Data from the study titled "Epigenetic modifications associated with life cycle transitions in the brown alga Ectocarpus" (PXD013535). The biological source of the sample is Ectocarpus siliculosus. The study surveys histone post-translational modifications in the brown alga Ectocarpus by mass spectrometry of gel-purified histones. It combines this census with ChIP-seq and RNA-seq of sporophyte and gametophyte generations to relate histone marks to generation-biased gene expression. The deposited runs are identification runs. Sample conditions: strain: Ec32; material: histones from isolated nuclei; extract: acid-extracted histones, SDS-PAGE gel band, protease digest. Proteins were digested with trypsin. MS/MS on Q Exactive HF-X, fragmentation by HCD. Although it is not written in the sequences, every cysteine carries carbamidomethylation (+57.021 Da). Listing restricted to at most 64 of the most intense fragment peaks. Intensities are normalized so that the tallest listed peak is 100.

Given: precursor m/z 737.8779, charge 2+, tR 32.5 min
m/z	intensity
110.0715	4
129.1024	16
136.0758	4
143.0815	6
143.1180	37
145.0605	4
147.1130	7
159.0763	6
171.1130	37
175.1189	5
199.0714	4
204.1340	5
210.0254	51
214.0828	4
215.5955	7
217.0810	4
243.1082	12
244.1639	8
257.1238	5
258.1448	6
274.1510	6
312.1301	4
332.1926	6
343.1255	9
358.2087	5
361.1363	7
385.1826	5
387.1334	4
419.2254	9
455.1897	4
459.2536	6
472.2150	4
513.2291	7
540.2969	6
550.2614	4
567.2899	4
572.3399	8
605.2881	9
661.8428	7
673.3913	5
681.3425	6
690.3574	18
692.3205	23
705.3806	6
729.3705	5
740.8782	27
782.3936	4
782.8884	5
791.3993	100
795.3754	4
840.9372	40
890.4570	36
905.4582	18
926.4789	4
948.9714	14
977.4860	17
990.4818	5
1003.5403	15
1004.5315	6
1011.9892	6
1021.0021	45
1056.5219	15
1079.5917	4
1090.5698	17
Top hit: AANQSIVVSGESGAGK
How sure: 99%
PTMs: none
Theoretical neutral mass: 1473.7423 Da
Explained intensity: 26%
Cleavages seen: 11 of 15
Neutral mass: 1473.741 Da
Residues whose order the peaks leave open: G10-E11, G13-A14
Fragment annotation: y1 147.1130, y2 204.1340, y4 332.1926, y5 419.2254, y7 605.2881, y8 692.3205, y10 890.4570, y11 1003.5403, y12 1090.5698, b2 143.0815, b3 257.1238, b4 385.1826, b5 472.2150, b11 1056.5219, y1-H2O 129.1024, y3-NH3 258.1448, b5-NH3 455.1897, b6-H2O 567.2899, precursor-NH3++ 729.3705, int(SGES) 361.1363